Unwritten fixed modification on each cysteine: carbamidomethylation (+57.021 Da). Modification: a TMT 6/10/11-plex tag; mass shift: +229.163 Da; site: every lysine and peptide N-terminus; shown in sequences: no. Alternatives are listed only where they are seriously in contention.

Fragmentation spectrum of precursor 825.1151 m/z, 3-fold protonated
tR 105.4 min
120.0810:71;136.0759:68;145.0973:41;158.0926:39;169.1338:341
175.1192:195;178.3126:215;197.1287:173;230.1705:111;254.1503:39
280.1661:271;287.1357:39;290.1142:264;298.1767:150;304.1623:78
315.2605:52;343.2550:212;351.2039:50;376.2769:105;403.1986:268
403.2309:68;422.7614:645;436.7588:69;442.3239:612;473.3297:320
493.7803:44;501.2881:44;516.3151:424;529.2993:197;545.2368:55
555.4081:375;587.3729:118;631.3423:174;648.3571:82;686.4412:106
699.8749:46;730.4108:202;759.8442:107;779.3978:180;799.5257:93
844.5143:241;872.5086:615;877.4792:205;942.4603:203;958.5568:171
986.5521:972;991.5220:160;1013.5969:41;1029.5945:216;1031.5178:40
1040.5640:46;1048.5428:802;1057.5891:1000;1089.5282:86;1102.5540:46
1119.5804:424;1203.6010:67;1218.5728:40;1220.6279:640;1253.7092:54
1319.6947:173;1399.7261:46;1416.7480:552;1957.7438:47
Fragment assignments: 1057.59 is b8, 986.55 is b7, 1048.54 is y9, 1220.63 is y11, 872.51 is b6, 442.32 is b2, 1416.75 is y13, 516.32 is y4, 1119.58 is y10, 555.41 is b3, 169.13 is internal PV-CO, 280.17 is internal PVT-H2O, 844.51 is a6, 1029.59 is a8, 343.26 is b1, 877.48 is y7, 730.41 is y6, 175.12 is y1, 631.34 is y5, 197.13 is internal PV, 1319.69 is y12, 958.56 is a7, 991.52 is y8, 298.18 is internal PVT, 230.17 is intact tag, 304.16 is y2, 120.08 is F immonium, 136.08 is Y immonium, 403.23 is y3, 1203.60 is y11-NH3, 1253.71 is b10, 315.26 is a1, 699.87 is y13-H2O++, 1399.73 is y13-NH3, 1102.55 is y10-NH3, 1040.56 is b8-NH3, 1031.52 is y9-NH3, 287.14 is y2-NH3, 158.09 is y1-NH3
Rank 1: IVLD[Dehydrated]GYNAPVTAGNFVDLVER
Confidence: 0.85
Modifications: dehydration on D4
Elemental formula: C110[13C]4H178N27[15N]O33
Mass error: +0.8 ppm
Cleavages seen: 18 of 20
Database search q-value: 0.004
Precursor neutral mass: 2472.323 Da
Order not fixed by the main ion series: D4-Y6

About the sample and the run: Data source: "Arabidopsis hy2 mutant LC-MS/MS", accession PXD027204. Source species: Arabidopsis thaliana. The digest was prepared with trypsin. How were the spectra acquired? On Orbitrap Fusion Lumos, using HCD.